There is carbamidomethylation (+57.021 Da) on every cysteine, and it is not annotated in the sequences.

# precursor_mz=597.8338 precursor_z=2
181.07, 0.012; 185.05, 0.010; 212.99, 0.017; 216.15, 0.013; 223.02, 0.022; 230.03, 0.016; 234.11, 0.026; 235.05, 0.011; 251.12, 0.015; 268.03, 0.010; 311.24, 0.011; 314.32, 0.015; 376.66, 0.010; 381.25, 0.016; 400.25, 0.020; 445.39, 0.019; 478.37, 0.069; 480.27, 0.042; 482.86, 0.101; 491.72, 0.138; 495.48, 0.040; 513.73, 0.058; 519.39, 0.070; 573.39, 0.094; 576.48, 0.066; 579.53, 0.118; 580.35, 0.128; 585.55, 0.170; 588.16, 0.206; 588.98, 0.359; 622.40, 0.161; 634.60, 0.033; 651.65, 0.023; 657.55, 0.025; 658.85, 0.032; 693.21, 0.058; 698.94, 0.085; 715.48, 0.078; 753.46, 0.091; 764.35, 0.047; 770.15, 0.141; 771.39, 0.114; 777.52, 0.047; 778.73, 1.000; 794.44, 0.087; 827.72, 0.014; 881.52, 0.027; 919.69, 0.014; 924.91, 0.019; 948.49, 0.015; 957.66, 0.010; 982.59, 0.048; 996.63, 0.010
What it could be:
1. VLTQMGSPSIR[Label:13C(6)] | 0.99
Modified residues: a heavy SILAC label on R11
Chemical formula: C44[13C]6H89N15O16S
Precursor error: -0.3 ppm
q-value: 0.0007
From protein: Mothers against decapentaplegic homolog 3 (SMAD3, P84022)
Order not fixed by the main ion series: V1-L2, G6-S7, P8-R11
Assignments:
478.37	y4+
482.86	y9-H2O++
491.72	y9++
573.39	b5+
588.98	prec-H2O++
622.40	y6+
753.46	y7+
881.52	y8+
982.59	y9+

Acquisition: The sample originates from Homo sapiens. Recorded for this sample: strain: Flp-In T-REx 293; material: cells; time: 3 h induction. The digest was prepared with trypsin. Data acquired on LTQ Orbitrap Elite. MS2 resolution: low (0.5 m/z tolerance).